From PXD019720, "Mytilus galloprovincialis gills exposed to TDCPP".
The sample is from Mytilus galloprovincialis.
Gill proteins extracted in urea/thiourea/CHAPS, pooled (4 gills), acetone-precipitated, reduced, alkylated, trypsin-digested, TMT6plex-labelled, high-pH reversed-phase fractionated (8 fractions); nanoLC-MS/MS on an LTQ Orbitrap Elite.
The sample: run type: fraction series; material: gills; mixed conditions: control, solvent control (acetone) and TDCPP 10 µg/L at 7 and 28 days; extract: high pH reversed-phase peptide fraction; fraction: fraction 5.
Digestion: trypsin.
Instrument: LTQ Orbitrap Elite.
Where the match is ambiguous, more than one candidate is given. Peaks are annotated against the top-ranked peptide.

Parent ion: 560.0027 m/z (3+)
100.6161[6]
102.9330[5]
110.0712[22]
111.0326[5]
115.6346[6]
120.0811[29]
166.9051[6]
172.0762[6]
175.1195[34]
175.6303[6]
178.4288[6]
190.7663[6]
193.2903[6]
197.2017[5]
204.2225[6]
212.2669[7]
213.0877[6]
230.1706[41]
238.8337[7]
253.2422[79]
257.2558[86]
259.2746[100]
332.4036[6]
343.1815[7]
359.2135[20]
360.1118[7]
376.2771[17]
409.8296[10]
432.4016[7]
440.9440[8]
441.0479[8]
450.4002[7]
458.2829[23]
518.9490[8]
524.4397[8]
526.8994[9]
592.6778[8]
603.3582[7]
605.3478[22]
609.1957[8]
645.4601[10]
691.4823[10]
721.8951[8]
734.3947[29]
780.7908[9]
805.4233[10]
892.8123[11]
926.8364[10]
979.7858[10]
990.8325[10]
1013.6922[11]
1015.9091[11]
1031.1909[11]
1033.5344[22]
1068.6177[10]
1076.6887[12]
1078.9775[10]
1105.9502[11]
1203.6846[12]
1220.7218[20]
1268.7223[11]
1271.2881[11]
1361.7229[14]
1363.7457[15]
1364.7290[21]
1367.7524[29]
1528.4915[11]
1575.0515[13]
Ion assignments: 120.0811: immonium F; 175.1195: y1; 230.1706: intact tag; 359.2135: b1; 458.2829: b2; 605.3478: b3; 645.4601: y3; 734.3947: b4; 805.4233: b5; 1033.5344: b7; 1203.6846: y8-NH3; 1220.7218: y8
Possible sequences:
1. [+229.1629]-EVFEALDK[+229.1629]IR	0.99
Mods: a TMT 6/10/11-plex tag on the N-terminus and a TMT 6/10/11-plex tag on K8 | Theoretical neutral mass: 1676.9867 Da | Error: -0.3 ppm | Intensity explained: 26% | Backbone bonds with an ion: 7 of 9 | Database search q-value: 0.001 | Protein's organism: Mytilus galloprovincialis | Observed mass: 1676.986 Da